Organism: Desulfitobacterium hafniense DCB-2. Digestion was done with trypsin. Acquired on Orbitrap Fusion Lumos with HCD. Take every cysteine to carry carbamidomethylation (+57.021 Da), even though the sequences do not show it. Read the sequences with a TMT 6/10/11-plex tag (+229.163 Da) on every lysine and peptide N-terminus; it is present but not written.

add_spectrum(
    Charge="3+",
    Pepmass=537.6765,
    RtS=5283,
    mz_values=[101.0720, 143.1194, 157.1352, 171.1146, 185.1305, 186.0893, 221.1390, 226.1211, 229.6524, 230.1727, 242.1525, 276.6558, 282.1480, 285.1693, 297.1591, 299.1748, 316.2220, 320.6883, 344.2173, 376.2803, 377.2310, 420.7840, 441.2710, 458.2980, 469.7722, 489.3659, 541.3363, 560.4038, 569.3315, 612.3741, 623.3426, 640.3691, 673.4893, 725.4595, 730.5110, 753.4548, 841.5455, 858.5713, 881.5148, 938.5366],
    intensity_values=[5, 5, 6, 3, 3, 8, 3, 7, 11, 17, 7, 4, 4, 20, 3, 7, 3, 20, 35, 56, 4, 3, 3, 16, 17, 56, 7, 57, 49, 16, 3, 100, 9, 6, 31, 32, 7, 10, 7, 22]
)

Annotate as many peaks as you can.
ion	m/z
y1	376.2803
y2	489.3659
y3	560.4038
y4	673.4893
y5	730.5110
y6	858.5713
b1	344.2173
b2	441.2710
b3	569.3315
b4	640.3691
b5	753.4548
b6	881.5148
b7	938.5366
y6-17	841.5455
b4-17	623.3426
a1	316.2220
a3	541.3363
a4	612.3741
a5	725.4595
GL-28 internal	143.1194
AI-28 internal	157.1352
GL internal	171.1146
AI internal	185.1305
QG internal	186.0893
PQ internal	226.1211
IQ internal	242.1525
PQA internal	297.1591
IQG internal	299.1748
Q immonium	101.0720
whole tag	230.1727

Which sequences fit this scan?
NPQAIQGLALK
Estimated confidence: very high

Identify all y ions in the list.
y1, y2, y3, y4, y5 and y6.

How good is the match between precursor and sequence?
Theory gives m/z 537.6713; the error is then +9.6 ppm.

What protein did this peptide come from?
Hydantoinase/oxoprolinase (Dhaf_2734, B8FWE8), residues 369 to 379.

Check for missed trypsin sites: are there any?
None were missed.